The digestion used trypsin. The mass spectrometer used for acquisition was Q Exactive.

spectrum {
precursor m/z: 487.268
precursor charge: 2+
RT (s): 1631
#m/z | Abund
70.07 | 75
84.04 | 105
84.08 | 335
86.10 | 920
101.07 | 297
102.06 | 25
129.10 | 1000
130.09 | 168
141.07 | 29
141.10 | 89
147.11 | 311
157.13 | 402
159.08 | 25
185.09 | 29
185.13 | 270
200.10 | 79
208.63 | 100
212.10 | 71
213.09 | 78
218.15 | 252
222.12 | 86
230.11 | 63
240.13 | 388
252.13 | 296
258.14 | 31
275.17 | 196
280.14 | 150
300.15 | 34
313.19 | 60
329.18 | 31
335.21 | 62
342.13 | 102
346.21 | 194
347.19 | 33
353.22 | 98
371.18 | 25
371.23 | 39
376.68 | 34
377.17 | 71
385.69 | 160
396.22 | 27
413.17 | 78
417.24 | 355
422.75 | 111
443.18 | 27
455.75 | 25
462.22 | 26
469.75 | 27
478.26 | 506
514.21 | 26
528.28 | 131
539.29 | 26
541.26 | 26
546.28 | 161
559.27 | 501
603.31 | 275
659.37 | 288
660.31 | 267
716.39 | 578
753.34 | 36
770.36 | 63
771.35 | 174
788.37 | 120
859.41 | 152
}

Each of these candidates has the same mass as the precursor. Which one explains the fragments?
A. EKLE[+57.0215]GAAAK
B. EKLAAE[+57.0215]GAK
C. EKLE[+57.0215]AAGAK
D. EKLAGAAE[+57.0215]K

C (EKLE[+57.0215]AAGAK). Count of matched b and y ions: 8 for A, 8 for B, 10 for C and 6 for D.

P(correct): 90%
Ion assignments: 147.11 (y1), 218.15 (y2), 275.17 (y3), 346.21 (y4), 417.24 (y5), 603.31 (y6), 716.39 (y7), 422.75 (y8²⁺), 258.14 (b2), 371.23 (b3), 129.10 (y1-H2O), 130.09 (y1-NH3), 329.18 (y4-NH3), 240.13 (b2-H2O), 353.22 (b3-H2O), 539.29 (b4-H2O), 102.06 (a1), 478.26 (precursor-H2O²⁺), 200.10 (internal AAG), 300.15 (internal LE[+57.0215]), 84.04 (imm E-H2O), 84.08 (imm K-NH3), 86.10 (imm L/I)